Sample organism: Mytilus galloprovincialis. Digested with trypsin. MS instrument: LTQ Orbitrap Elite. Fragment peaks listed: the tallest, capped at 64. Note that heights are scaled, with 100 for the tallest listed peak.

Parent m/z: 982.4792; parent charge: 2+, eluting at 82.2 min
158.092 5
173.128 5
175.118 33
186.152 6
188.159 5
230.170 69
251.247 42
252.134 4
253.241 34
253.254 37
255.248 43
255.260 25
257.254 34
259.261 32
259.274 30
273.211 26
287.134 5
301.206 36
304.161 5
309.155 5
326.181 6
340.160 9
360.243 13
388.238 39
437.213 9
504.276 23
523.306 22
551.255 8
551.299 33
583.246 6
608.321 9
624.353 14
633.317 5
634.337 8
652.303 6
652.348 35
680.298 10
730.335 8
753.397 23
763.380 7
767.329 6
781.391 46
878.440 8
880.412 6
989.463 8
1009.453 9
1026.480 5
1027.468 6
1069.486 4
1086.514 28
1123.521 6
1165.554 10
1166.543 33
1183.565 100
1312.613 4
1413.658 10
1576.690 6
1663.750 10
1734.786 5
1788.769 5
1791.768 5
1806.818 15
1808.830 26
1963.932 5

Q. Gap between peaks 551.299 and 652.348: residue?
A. Observed difference: 101.049. Matching residue: threonine (T). Residue mass: 101.048.

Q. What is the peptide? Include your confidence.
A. [+229.1629]-ASYTEPPGGQNESLER 99%

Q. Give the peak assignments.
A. 175.118: y1 | 304.161: y2 | 504.276: y4 | 633.317: y5 | 989.463: y9 | 1086.514: y10 | 1183.565: y11 | 1312.613: y12 | 1413.658: y13 | 1663.750: y15 | 301.206: b1 | 388.238: b2 | 551.299: b3 | 652.348: b4 | 781.391: b5 | 878.440: b6 | 158.092: y1-NH3 | 287.134: y2-NH3 | 730.335: y6-NH3 | 1069.486: y10-NH3 | 1165.554: y11-H2O | 1166.543: y11-NH3 | 634.337: b4-H2O | 763.380: b5-H2O | 273.211: a1 | 360.243: a2 | 523.306: a3 | 624.353: a4 | 753.397: a5 | 252.134: internal PPG | 309.155: internal PPGG | 340.160: internal PGGQ | 437.213: internal PPGGQ | 551.255: internal PPGGQN | 583.246: internal PGGQNE | 230.170: whole tag